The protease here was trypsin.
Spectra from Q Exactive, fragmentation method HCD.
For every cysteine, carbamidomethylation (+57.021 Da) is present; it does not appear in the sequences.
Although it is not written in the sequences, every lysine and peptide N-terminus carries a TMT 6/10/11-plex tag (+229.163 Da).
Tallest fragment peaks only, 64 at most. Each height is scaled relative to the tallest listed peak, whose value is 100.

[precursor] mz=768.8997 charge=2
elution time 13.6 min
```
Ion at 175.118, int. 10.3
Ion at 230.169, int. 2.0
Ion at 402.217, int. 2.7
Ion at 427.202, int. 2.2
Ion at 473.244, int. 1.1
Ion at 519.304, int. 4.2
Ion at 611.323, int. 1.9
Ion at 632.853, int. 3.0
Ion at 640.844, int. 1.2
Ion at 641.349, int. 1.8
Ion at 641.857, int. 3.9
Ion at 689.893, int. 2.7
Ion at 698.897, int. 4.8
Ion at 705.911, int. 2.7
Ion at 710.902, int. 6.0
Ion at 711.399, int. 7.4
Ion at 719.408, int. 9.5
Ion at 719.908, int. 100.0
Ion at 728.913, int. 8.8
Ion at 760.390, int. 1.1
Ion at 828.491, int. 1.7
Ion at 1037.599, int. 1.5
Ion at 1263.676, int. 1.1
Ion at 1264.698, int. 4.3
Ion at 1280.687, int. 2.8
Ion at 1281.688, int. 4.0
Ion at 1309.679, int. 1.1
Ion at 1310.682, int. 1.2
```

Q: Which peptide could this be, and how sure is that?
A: GDKS[Phospho]AIHDR - 0.99

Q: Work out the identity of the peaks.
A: parent-H3PO4(2+) = 719.91, y(1) = 175.12, b(8)-H3PO4 = 1264.70, y(7)-H3PO4(2+) = 519.30, b(8)-H3PO4(2+) = 632.85, b(2) = 402.22, y(3) = 427.20, tag ion = 230.17, y(5) = 611.32, b(4)-H3PO4 = 828.49, y(7)-H3PO4 = 1037.60, parent-NH3(2+) = 760.39

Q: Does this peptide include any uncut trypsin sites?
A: n = 1; after K3.

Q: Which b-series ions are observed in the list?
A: b2.

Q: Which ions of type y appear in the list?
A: y1, y3 and y5.